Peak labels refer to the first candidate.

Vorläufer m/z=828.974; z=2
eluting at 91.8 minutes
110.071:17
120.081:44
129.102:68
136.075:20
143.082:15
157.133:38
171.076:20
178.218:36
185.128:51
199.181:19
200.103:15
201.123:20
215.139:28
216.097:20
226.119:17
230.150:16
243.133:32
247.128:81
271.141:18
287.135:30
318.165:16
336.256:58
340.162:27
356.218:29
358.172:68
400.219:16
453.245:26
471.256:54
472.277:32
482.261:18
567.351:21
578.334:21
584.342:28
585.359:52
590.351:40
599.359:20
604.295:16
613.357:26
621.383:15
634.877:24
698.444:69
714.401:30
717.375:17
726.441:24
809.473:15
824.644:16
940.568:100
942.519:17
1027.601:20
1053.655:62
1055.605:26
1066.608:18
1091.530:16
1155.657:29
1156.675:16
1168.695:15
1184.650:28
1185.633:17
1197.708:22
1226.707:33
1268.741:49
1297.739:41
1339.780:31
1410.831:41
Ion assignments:
internal GAA: 200.10
b(2): 215.14
internal SGA: 216.10
y(2): 247.13
internal GAAA: 271.14
internal SGAA: 287.14
y(3): 318.17
internal ELI: 356.22
b(4): 472.28
b(5)-18: 567.35
b(5): 585.36
b(11)-18^2+: 590.35
b(11)^2+: 599.36
y(7): 604.30
b(12)^2+: 634.88
b(6): 698.44
y(8): 717.38
b(7)-18: 809.47
b(8): 940.57
b(9): 1053.66
b(11): 1197.71
b(12): 1268.74
b(13): 1339.78
b(14): 1410.83
Best match: ITKELIEIISGAAALD (0.99)
Modifications: none | Calculated mass: 1655.9346 Da | Matched intensity: 43% | Cleavages seen: 10 of 15 | From protein: ATP synthase F(1) complex subunit gamma, mitochondrial (ATP5F1C, P36542) | Location: 283-298 | Taxon: Homo sapiens | Stretches of unproven order: I1-T2, K3-E4, E7-I8, S10-G11, L15-D16

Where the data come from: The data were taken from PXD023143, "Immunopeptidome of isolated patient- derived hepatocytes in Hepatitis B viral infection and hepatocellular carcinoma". The sample analysed here came from Homo sapiens. Conditions of this sample: extract: HLA-I bound peptides (immunoprecipitation). No protease was added before measurement. The mass spectrometer used was Orbitrap Fusion Lumos, with HCD as the fragmentation method.